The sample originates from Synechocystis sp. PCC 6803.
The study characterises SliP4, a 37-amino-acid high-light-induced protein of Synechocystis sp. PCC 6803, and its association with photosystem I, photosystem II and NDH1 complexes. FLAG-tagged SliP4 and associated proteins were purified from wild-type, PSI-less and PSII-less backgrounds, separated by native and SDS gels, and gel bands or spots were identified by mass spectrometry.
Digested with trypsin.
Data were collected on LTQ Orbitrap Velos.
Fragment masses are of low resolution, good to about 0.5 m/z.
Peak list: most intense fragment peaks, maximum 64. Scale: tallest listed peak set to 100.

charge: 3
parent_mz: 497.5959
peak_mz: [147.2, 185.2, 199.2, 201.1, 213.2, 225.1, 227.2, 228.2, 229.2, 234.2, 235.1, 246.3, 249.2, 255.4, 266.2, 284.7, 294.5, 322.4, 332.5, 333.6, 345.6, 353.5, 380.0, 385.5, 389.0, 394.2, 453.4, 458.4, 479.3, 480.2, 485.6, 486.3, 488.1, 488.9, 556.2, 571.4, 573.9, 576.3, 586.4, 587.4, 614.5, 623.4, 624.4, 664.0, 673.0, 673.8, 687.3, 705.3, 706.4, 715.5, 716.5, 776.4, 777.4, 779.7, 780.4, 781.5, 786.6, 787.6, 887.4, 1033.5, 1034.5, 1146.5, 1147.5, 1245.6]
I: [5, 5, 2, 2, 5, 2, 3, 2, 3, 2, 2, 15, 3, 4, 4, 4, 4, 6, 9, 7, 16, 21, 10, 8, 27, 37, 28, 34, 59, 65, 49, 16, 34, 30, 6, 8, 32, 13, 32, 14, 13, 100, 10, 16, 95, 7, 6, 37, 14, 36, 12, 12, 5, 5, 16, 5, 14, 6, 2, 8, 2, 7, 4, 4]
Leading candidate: FTTPEEAEQIVVK
Estimated confidence: 0.99
Formula: C67H107N15O23
Monoisotopic mass: 1489.7664 Da
Error: -0.4 ppm
Share of listed intensity explained: 54%
Bond coverage: 10 of 12
Protein's organism: Synechocystis sp.
Measured neutral mass: 1489.766 Da
Ion assignments: y(1) 147.2, y(2)-NH3 229.2, y(2) 246.3, b(2) 249.2, a(3) 322.4, b(6)++ 353.5, b(7)-H2O++ 380.0, b(7)++ 389.0, y(7)++ 394.2, b(8)++ 453.4, y(4) 458.4, y(10)++ 571.4, b(10)++ 573.9, b(5) 576.3, y(5) 586.4, y(5) isotope 587.4, b(11)-H2O++ 614.5, b(11)++ 623.4, b(6)-H2O 687.3, b(6) 705.3, b(6) isotope 706.4, y(6) 715.5, y(6) isotope 716.5, b(7) 776.4, b(7) isotope 777.4, y(7) 786.6, y(7) isotope 787.6, b(8)-H2O 887.4, b(9) 1033.5, b(9) isotope 1034.5, b(10) 1146.5, b(10) isotope 1147.5, b(11) 1245.6